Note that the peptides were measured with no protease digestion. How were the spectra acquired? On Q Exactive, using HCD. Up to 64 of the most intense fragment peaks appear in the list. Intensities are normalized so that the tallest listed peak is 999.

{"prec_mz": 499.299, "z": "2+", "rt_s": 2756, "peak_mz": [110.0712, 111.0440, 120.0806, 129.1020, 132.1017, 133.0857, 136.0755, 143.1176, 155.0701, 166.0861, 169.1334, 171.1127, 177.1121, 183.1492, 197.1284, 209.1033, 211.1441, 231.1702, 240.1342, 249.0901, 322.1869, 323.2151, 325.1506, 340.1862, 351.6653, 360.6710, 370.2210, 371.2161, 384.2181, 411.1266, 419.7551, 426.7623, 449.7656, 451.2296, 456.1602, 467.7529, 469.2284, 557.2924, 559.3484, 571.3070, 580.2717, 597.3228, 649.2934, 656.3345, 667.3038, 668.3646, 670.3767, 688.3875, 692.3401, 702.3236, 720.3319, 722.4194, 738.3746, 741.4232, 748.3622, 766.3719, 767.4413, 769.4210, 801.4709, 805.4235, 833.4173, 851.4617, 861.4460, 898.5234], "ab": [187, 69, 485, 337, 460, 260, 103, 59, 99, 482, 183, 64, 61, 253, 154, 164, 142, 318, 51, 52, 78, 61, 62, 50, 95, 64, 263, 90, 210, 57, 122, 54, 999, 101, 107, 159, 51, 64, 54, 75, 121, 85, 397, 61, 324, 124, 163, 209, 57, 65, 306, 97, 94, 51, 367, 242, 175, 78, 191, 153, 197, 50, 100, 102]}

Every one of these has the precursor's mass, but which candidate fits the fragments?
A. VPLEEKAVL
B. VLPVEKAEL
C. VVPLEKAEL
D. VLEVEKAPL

VPLEEKAVL, choice A. Counting the matched b and y ions gives 9 for A, 4 for B, 3 for C and 3 for D.

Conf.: very strong, 99%
Annotation: 132.1017: y1; 169.1334: a2; 197.1284: b2; 231.1702: y2; 340.1862: b6-NH3 2+; 384.2181: b7 2+; 449.7656: y8 2+; 469.2284: int(PLEE); 559.3484: y5; 597.3228: int(PLEEK); 668.3646: int(PLEEKA); 670.3767: y6-H2O; 688.3875: y6; 801.4709: y7; 898.5234: y8